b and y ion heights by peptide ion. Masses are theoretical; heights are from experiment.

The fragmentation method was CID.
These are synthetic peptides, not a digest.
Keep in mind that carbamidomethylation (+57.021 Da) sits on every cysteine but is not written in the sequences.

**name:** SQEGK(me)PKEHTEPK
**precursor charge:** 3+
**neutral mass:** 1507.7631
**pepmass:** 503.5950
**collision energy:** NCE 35
Product m/z  intensity  annotation
216.098  9  b2
244.166  27  y2
306.161  1  y5++
345.140  3  b3
370.682  2  y6++
385.214  1  b7++
449.735  2  b8++
474.256  6  y4
483.256  4  y8++
518.265  3  b9++
544.273  1  b5
554.311  2  y9++
568.788  1  b10++
582.822  22  y10++
611.315  5  y5
633.310  100  b11++
647.344  52  y11++
681.836  5  b12++
740.357  2  y6
769.420  2  b7
965.505  2  y8
//

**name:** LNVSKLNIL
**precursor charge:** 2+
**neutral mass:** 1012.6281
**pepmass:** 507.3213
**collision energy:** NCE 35
Product m/z  intensity  annotation
228.134  93  b2
245.186  10  y2
327.203  34  b3
328.211  3  b6++
359.229  14  y3
385.232  8  b7++
393.758  5  y7++
414.235  10  b4
441.774  84  b8++
450.779  11  y8++
472.313  8  y4
542.330  8  b5
600.408  12  y5
655.414  10  b6
687.440  100  y6
769.457  56  b7
786.508  99  y7
882.541  25  b8
900.551  8  y8
//

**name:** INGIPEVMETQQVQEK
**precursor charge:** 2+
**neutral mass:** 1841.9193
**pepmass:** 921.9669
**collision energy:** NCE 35
Product m/z  intensity  annotation
285.156  6  b3
398.240  9  b4
404.214  3  y3
503.282  4  y4
610.303  2  y10++
624.335  2  b6
631.341  5  y5
723.404  76  b7
759.400  6  y6
779.893  4  y13++
808.403  5  y14++
854.444  6  b8
860.447  10  y7
865.425  5  y15++
983.487  2  b9
989.490  15  y8
1084.534  2  b10
1120.530  17  y9
1212.593  3  b11
1219.599  6  y10
1340.651  2  b12
1348.641  1  y11
1439.720  5  b13
1445.694  100  y12
1567.778  3  b14
1696.821  3  b15
//

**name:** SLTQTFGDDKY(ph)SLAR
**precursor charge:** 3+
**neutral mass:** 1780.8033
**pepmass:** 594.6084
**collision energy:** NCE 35
Product m/z  intensity  annotation
201.123  5  b2
302.171  2  b3
409.202  3  y6++
446.272  2  y4
466.716  13  y7++
524.229  3  y8++
531.277  2  b5
552.740  7  y9++
626.274  8  y10++
668.776  2  b11++
676.798  18  y11++
678.346  2  b6
689.302  2  y5
740.827  7  y12++
791.351  100  y13++
804.353  1  b14++
//